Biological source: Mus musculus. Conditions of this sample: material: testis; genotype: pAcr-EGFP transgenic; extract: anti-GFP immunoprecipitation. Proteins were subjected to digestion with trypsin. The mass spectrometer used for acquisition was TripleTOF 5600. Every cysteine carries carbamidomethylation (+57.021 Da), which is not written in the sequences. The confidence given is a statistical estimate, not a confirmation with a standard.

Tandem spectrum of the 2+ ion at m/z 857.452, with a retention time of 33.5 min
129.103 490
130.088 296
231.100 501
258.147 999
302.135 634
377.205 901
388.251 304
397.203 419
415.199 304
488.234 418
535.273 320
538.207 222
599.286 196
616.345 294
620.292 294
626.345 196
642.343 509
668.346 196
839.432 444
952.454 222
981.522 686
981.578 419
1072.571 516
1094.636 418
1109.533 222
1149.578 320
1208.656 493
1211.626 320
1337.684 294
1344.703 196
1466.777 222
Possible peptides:
#1 TEAIARPLEINETEK [confident]
PTMs: none; Chemical formula: C73H124N20O27; Bonds covered: 7 of 14; Source protein: Clusterin-associated protein 1 (Cluap1, Q8R3P7); Precursor neutral mass: 1712.889 Da; Order taken from the database: T1-E2, I4-R6, P7-E9, T13-K15
Assignments:
129.103  y1-H2O
130.088  y1-NH3
231.100  b2
258.147  y2-H2O
302.135  b3
377.205  y3
397.203  b4-H2O
488.234  y4-H2O
620.292  y5
981.522  b9
1072.571  y9
1094.636  b10
1208.656  b11
1211.626  y10-NH3
1337.684  b12
1466.777  y13-NH3